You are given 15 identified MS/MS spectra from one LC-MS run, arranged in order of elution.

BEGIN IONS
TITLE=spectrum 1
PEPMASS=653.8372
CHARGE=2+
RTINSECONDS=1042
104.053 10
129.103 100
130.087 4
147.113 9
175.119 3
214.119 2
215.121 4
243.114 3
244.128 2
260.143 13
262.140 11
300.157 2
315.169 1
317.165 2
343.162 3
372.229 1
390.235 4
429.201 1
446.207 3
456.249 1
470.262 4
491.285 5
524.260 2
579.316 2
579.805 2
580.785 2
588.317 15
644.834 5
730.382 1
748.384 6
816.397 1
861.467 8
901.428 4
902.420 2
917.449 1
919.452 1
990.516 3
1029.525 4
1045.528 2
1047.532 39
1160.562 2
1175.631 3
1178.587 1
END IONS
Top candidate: MKGELEQTKDK
Confidence in the match: 99%
Chemical formula: C54H95N15O20S
Monoisotopic mass: 1305.6599 Da
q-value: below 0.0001
Neutral mass: 1305.660 Da
Fragment assignments: {"y1+": 147.113, "y2+": 262.140, "y3+": 390.235, "y4+": 491.285, "y6+": 748.384, "y7+": 861.467, "y8+": 990.516, "y9+": 1047.532, "y10+": 1175.631, "y10++": 588.317, "b2+": 260.143, "b3+": 317.165, "b4+": 446.207, "b7+": 816.397, "b8+": 917.449, "b9+": 1045.528, "b10+": 1160.562, "b10++": 580.785, "y1-H2O+": 129.103, "y1-NH3+": 130.087, "y2-H2O+": 244.128, "y9-H2O+": 1029.525, "y10-H2O++": 579.316, "y10-NH3++": 579.805, "b2-NH3+": 243.114, "parent-H2O++": 644.834, "internal GEL": 300.157, "internal KGE": 315.169, "internal GELE": 429.201, "imm. M": 104.053}

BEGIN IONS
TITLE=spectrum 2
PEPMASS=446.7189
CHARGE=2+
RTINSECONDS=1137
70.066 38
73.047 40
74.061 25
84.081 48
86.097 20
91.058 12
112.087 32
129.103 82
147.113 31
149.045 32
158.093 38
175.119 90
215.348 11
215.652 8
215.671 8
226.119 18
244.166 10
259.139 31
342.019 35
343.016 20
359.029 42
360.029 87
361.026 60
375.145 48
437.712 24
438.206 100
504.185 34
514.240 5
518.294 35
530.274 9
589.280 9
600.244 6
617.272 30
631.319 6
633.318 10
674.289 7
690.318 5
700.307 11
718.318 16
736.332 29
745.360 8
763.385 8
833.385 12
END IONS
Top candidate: RCDELTR
Confidence in the match: 99%
Chemical formula: C34H61N13O13S
Monoisotopic mass: 891.4233 Da
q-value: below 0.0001
Neutral mass: 891.423 Da
Fragment assignments: {"y1+": 175.119, "y4+": 518.294, "y5+": 633.318, "y6+": 736.332, "b3+": 375.145, "b4+": 504.185, "b5+": 617.272, "b6+": 718.318, "y1-NH3+": 158.093, "y2-NH3+": 259.139, "b5-NH3+": 600.244, "b6-H2O+": 700.307, "a5+": 589.280, "parent-H2O++": 437.712, "parent-NH3++": 438.206, "imm. T": 74.061, "imm. L/I": 86.097, "imm. R-NH3": 112.087}

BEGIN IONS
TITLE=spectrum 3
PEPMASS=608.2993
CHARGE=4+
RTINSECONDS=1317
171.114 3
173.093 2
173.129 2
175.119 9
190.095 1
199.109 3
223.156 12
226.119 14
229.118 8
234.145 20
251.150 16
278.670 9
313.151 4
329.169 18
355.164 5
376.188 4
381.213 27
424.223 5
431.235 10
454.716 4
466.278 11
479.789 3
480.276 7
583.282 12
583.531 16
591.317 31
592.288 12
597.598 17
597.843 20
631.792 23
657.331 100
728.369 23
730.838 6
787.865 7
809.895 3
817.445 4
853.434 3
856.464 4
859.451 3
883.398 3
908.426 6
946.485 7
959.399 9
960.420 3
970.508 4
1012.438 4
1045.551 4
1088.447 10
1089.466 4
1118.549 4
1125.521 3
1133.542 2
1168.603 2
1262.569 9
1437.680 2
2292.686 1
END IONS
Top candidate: HLEQRDEPQEPTNKAPEQQR
Confidence in the match: 99%
Chemical formula: C100H160N34O37
Monoisotopic mass: 2429.1684 Da
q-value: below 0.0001
Neutral mass: 2429.168 Da
Fragment assignments: {"y1+": 175.119, "y3+": 431.235, "y5+": 657.331, "y5++": 329.169, "y6+": 728.369, "y7+": 856.464, "y8+": 970.508, "y10+": 1168.603, "b2+": 251.150, "b7+": 908.426, "b7++": 454.716, "b9+": 1133.542, "b10+": 1262.569, "b10++": 631.792, "b12++": 730.838, "b13++": 787.865, "a2+": 223.156, "internal PT-CO": 171.114, "internal PT": 199.109, "internal PQ": 226.119, "internal PTN": 313.151, "internal EPQ": 355.164}

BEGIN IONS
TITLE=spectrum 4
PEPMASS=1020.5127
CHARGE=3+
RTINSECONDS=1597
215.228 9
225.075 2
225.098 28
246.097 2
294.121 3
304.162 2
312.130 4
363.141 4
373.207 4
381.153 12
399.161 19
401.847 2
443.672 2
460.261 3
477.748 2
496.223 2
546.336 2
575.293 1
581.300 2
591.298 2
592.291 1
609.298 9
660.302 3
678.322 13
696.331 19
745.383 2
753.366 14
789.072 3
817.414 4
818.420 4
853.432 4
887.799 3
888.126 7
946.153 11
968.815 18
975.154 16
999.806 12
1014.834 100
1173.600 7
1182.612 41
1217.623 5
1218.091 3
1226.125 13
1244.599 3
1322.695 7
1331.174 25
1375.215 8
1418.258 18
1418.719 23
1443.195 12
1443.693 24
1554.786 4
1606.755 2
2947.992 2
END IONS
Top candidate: HSSSPLSPGGPTHLAKPTATSSSERERER
Confidence in the match: 90%
Chemical formula: C126H207N43O46
Monoisotopic mass: 3058.5180 Da
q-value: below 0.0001
Neutral mass: 3058.516 Da
Fragment assignments: {"y2+": 304.162, "y3+": 460.261, "y5++": 373.207, "y13++": 753.366, "y14++": 817.414, "y22++": 1182.612, "y23++": 1226.125, "y25++": 1331.174, "b2+": 225.098, "b3+": 312.130, "b4+": 399.161, "b6+": 609.298, "b7+": 696.331, "b16+": 1554.786, "b28++": 1443.195, "y22-H2O++": 1173.600, "b3-H2O+": 294.121, "b4-H2O+": 381.153, "b7-H2O+": 678.322, "a6+": 581.300, "parent-NH3+++": 1014.834, "b28++ 13C": 1443.693}

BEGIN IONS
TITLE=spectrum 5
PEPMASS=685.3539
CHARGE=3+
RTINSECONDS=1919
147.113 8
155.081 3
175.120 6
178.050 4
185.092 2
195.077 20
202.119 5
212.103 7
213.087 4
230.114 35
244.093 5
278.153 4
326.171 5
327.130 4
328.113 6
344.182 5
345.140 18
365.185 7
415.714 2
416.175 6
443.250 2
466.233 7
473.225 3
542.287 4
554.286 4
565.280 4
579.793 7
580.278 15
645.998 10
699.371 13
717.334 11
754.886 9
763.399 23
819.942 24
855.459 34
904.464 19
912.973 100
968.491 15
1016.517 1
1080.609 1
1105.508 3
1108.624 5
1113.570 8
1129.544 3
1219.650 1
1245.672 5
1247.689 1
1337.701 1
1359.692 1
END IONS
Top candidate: TQDALQQRPSVLHNTSMK
Confidence in the match: 99%
Chemical formula: C85H144N28O29S
Monoisotopic mass: 2053.0375 Da
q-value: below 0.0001
Neutral mass: 2053.040 Da
Fragment assignments: {"y1+": 147.113, "y2+": 278.153, "y3+": 365.185, "y4+": 466.233, "y5+": 580.278, "y6+": 717.334, "y7++": 415.714, "y9+": 1016.517, "y10+": 1113.570, "y12++": 699.371, "y13++": 763.399, "y14++": 819.942, "y15++": 855.459, "y16++": 912.973, "b2+": 230.114, "b3+": 345.140, "b4+": 416.175, "y13-NH3++": 754.886, "y16-NH3++": 904.464, "y17-NH3++": 968.491, "b2-H2O+": 212.103, "b2-NH3+": 213.087, "b3-H2O+": 327.130, "b3-NH3+": 328.113, "b10-H2O++": 554.286, "a2+": 202.119, "internal PS": 185.092, "internal QD": 244.093}

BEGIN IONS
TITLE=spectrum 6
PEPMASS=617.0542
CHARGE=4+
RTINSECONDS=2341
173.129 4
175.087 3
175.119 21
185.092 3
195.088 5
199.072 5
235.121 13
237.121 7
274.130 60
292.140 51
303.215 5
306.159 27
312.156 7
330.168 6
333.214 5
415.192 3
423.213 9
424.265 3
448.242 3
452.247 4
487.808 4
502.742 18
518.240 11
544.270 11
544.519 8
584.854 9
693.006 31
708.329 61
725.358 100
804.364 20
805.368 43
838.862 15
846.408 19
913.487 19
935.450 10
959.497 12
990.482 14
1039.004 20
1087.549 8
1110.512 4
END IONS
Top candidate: GPHPPSGLLGHGPQEMRGPQEMR
Confidence in the match: 90%
Chemical formula: C104H165N35O31S2
Monoisotopic mass: 2464.1852 Da
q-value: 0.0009
Neutral mass: 2464.188 Da
Fragment assignments: {"y1+": 175.119, "y2+": 306.159, "y8++": 502.742, "y12++": 708.329, "y13+++": 518.240, "y14++": 805.368, "y18++": 990.482, "y19++": 1039.004, "y19+++": 693.006, "y20+++": 725.358, "y20++++": 544.270, "b3+": 292.140, "b10+": 913.487, "b3-H2O+": 274.130, "b10-H2O++": 448.242, "internal PS": 185.092, "internal GH": 195.088, "internal PH": 235.121, "internal PPSGL": 452.247, "y20++++ 13C": 544.519}

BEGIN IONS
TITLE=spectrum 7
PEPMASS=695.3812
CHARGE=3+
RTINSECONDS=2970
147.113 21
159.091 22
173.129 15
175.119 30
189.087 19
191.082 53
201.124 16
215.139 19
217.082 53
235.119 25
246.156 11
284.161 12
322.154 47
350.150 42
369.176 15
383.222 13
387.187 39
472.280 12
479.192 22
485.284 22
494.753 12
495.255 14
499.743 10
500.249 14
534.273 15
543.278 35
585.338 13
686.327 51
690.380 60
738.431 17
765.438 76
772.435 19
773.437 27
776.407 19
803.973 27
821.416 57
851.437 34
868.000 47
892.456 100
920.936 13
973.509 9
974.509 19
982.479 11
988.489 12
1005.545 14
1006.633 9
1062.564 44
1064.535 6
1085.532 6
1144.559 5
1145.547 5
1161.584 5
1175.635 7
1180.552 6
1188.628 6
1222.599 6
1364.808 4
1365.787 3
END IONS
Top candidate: YWELQGSTLKIPHVERK
Confidence in the match: 90%
Chemical formula: C96H150N26O26
Monoisotopic mass: 2083.1215 Da
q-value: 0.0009
Neutral mass: 2083.122 Da
Fragment assignments: {"y1+": 147.113, "y6+": 765.438, "y6++": 383.222, "y12+": 1364.808, "y15++": 868.000, "b2+": 350.150, "b3+": 479.192, "y13-NH3++": 738.431, "a2+": 322.154, "imm. W": 159.091}
Apparently also in the isolation window: SEIGIAMGSGTAVAK, 2+, precursor 696.36. Ions: b2+ 217.082, b4+ 387.187, y8+ 690.380, y9+ 821.416, y10+ 892.456, y11+ 1005.545, y12+ 1062.564

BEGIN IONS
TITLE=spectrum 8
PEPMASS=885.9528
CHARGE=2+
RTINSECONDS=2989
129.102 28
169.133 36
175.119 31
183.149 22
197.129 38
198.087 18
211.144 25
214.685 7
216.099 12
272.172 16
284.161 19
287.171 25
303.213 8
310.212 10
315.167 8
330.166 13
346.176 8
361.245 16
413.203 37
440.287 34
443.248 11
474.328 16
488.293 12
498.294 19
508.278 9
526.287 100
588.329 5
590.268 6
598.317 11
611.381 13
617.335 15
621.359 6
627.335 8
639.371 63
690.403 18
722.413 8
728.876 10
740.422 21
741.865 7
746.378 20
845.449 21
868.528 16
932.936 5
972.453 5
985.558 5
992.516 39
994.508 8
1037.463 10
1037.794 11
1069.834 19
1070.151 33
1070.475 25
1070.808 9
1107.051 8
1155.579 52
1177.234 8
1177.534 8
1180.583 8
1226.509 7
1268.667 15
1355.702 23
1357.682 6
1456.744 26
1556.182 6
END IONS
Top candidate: ASGVTSLYFVEEGQRK
Confidence in the match: 99%
Chemical formula: C78H123N21O26
Monoisotopic mass: 1769.8948 Da
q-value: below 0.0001
Neutral mass: 1769.891 Da
Fragment assignments: {"y2+": 303.213, "y4+": 488.293, "y5+": 617.335, "y6+": 746.378, "y7+": 845.449, "y8+": 992.516, "y9+": 1155.579, "y10+": 1268.667, "y11+": 1355.702, "y12+": 1456.744, "y12++": 728.876, "b3+": 216.099, "b4+": 315.167, "y1-H2O+": 129.102, "b3-H2O+": 198.087, "b7-H2O+": 598.317, "a4+": 287.171}

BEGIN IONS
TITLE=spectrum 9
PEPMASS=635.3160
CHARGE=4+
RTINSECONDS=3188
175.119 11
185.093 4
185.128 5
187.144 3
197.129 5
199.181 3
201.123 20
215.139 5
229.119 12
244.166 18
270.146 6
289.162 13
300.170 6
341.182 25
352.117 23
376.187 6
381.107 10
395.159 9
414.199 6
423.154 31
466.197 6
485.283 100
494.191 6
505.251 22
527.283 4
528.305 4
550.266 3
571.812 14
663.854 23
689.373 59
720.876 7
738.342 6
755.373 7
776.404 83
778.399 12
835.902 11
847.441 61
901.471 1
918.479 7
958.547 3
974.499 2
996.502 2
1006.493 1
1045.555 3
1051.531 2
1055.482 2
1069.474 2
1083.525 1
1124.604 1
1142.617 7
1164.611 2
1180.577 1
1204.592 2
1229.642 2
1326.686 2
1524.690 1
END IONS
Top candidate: VENALNNLDDNPSPGDRQSLLEK
Confidence in the match: 99%
Chemical formula: C105H172N32O41
Monoisotopic mass: 2537.2358 Da
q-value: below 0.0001
Neutral mass: 2537.235 Da
Fragment assignments: {"y9+": 1045.555, "y10+": 1142.617, "y10++": 571.812, "y11+": 1229.642, "y12++": 663.854, "y13++": 720.876, "y14++": 778.399, "y15++": 835.902, "y18++": 1006.493, "b2+": 229.119, "b4+": 414.199, "b5+": 527.283, "b7+": 755.373, "y10-H2O+": 1124.604, "b7-NH3+": 738.342, "a2+": 201.123}

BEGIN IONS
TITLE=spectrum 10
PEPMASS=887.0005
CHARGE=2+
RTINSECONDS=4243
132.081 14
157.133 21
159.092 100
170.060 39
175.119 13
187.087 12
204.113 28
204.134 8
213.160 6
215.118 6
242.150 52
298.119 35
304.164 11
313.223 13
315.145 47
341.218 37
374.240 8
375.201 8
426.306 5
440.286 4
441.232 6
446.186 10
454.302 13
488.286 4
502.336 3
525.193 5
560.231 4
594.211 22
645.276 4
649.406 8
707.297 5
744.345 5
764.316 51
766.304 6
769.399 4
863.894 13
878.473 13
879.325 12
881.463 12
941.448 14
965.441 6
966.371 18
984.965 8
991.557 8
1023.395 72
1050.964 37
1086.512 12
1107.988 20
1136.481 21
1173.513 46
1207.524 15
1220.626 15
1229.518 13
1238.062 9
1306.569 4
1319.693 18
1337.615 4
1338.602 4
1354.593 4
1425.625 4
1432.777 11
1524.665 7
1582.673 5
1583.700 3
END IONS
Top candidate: GALVIVNDLGGDFKGIGK
Confidence in the match: 99%
Chemical formula: C80H133N21O24
Monoisotopic mass: 1771.9832 Da
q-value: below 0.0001
Neutral mass: 1771.986 Da
Fragment assignments: {"y2+": 204.134, "y4+": 374.240, "y5+": 502.336, "y6+": 649.406, "y9+": 878.473, "y10+": 991.557, "y12+": 1220.626, "y13+": 1319.693, "y14+": 1432.777, "b3+": 242.150, "b4+": 341.218, "b5+": 454.302, "a4+": 313.223, "a5+": 426.306}

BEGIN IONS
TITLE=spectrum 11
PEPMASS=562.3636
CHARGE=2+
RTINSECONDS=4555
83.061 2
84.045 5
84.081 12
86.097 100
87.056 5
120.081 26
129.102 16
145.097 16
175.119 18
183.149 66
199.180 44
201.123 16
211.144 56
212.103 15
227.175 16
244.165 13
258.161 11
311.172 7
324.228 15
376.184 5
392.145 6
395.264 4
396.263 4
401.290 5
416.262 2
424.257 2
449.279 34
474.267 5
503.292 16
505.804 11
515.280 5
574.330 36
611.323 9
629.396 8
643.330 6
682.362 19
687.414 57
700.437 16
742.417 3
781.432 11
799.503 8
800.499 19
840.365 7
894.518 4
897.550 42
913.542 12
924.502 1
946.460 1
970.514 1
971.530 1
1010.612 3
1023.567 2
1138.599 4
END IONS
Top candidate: ILPLLASLQR
Confidence in the match: 99%
Chemical formula: C52H94N14O13
Monoisotopic mass: 1122.7125 Da
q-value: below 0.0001
Neutral mass: 1122.713 Da
Fragment assignments: {"y1+": 175.119, "y3+": 416.262, "y4+": 503.292, "y5+": 574.330, "y6+": 687.414, "y7+": 800.499, "y8+": 897.550, "y8++": 449.279, "b2+": 227.175, "b3+": 324.228, "a2+": 199.180, "internal LP-CO": 183.149, "internal SL": 201.123, "internal LP": 211.144, "internal PLLA": 395.264, "imm. Q-NH3": 84.045, "imm. L/I": 86.097}

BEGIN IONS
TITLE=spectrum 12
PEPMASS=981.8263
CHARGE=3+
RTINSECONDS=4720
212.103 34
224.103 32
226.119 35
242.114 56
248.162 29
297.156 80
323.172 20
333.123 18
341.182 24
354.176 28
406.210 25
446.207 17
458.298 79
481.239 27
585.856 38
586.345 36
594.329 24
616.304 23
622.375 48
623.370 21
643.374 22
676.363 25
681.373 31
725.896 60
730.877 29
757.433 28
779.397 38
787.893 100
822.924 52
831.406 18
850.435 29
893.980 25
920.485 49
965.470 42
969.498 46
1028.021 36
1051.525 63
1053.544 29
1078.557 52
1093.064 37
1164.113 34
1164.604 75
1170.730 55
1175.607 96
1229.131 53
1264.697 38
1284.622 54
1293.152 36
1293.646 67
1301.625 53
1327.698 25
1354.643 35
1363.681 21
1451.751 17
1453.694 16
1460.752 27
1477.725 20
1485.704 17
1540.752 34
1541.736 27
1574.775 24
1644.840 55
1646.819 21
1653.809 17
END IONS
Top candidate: ATSVEETATSLSLLSVWDKEDGYWKK
Confidence in the match: 90%
Chemical formula: C132H203N31O45
Monoisotopic mass: 2942.4549 Da
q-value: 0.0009
Neutral mass: 2942.457 Da
Fragment assignments: {"y5+": 681.373, "y8+": 1053.544, "y10+": 1354.643, "y11+": 1453.694, "y12+": 1540.752, "y13+": 1653.809, "y20++": 1164.113, "y22++": 1293.152, "y22-NH3++": 1284.622, "b3-H2O+": 242.114, "b4-H2O+": 341.182, "y22++ 13C": 1293.646}

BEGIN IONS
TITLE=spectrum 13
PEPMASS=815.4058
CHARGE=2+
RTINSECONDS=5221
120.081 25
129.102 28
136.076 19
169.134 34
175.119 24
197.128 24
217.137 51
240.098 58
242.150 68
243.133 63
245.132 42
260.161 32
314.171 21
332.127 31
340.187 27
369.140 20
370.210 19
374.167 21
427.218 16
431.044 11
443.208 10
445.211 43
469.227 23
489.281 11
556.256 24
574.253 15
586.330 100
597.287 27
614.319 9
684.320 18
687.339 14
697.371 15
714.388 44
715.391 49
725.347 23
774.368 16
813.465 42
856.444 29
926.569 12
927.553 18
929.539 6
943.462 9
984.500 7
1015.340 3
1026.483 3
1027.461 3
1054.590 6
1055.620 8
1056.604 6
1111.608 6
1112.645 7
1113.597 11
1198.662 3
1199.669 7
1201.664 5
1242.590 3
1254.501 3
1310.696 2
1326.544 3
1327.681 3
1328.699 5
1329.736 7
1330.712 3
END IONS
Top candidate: LMEALESPLEEQQI
Confidence in the match: 99%
Chemical formula: C70H116N16O26S
Monoisotopic mass: 1628.7967 Da
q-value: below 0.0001
Neutral mass: 1628.797 Da
Fragment assignments: {"y2+": 260.161, "y7+": 856.444, "y8+": 943.462, "b2+": 245.132, "b4+": 445.211, "b6+": 687.339, "b7+": 774.368, "b9+": 984.500, "b11+": 1242.590, "y2-H2O+": 242.150, "y2-NH3+": 243.133, "y3-H2O+": 370.210, "a2+": 217.137, "internal EAL": 314.171, "internal MEA": 332.127, "internal PLE": 340.187, "internal LESP": 427.218, "internal PLEE": 469.227, "internal PLEEQ": 597.287, "internal PLEEQQ": 725.347}

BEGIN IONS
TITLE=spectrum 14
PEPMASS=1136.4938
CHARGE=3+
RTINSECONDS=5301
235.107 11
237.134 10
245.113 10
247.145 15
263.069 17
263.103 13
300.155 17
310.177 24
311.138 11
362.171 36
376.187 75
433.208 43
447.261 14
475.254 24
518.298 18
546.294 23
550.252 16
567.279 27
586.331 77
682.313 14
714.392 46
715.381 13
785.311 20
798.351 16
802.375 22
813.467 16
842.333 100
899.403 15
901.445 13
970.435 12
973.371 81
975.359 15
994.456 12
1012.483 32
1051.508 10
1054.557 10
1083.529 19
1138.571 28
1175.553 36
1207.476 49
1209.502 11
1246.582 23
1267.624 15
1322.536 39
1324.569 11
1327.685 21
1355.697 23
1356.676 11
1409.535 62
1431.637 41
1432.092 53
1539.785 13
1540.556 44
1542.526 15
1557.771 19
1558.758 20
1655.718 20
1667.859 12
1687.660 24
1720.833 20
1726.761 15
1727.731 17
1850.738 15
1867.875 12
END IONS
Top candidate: LDFVAPATGGHNYTLYFMSDAYMGCDQEYK
Confidence in the match: 99%
Chemical formula: C153H215N35O48S3
Monoisotopic mass: 3406.4621 Da
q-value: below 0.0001
Neutral mass: 3406.460 Da
Fragment assignments: {"y2+": 310.177, "y4+": 567.279, "y5+": 682.313, "y6+": 785.311, "y7+": 842.333, "y8+": 973.371, "y10+": 1207.476, "y12+": 1409.535, "y13+": 1540.556, "y14+": 1687.660, "y15+": 1850.738, "b3+": 376.187, "b4+": 475.254, "b5+": 546.294, "b7+": 714.392, "b15+": 1557.771, "b16+": 1720.833, "b17+": 1867.875, "y4-NH3+": 550.252, "b15-H2O+": 1539.785, "a4+": 447.261, "a5+": 518.298, "internal AY": 235.107, "internal FV": 247.145, "internal DF": 263.103, "internal YF": 311.138, "internal DFV": 362.171, "internal DFVA": 433.208}

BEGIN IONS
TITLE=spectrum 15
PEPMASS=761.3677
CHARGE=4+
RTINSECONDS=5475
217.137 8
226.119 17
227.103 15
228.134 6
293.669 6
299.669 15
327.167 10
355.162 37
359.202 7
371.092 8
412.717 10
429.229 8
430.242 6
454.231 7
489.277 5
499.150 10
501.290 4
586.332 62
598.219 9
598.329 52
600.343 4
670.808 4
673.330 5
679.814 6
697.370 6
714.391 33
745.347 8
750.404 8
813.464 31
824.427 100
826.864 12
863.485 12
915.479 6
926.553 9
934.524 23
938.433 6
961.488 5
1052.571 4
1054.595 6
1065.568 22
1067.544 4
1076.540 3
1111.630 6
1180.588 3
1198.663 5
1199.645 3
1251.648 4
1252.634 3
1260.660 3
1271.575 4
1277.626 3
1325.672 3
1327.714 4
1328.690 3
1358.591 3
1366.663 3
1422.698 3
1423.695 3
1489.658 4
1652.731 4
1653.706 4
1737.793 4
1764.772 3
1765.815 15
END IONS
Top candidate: APCQAGDLRDMISMYLPGAEVPEPAAPSR
Confidence in the match: 90%
Chemical formula: C130H208N36O42S3
Monoisotopic mass: 3041.4409 Da
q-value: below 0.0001
Neutral mass: 3041.442 Da
Fragment assignments: {"y3+": 359.202, "y4+": 430.242, "y6+": 598.329, "y6++": 299.669, "y8+": 824.427, "y8++": 412.717, "y12+": 1180.588, "y13+": 1277.626, "b12+": 1271.575, "b13++": 679.814, "b14+": 1489.658, "b14++": 745.347, "b15+": 1652.731, "b15++": 826.864, "b16+": 1765.815, "b13-H2O++": 670.808, "internal PGA": 226.119, "internal AAPS": 327.167, "internal PGAE": 355.162, "internal PGAEV": 454.231}

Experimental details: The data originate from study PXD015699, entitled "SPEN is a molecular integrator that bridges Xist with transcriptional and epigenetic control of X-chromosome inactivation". Source organism: Mus musculus. Nuclear extracts from 50 million cells, sonication and Benzonase digestion, overnight GFP-trap magnetic agarose immunoprecipitation, five washes. Experimental condition: material: nuclear extract; extract: GFP-trap immunoprecipitate. Proteolytic enzyme: trypsin. Instrument: Q Exactive HF-X; fragmentation: HCD.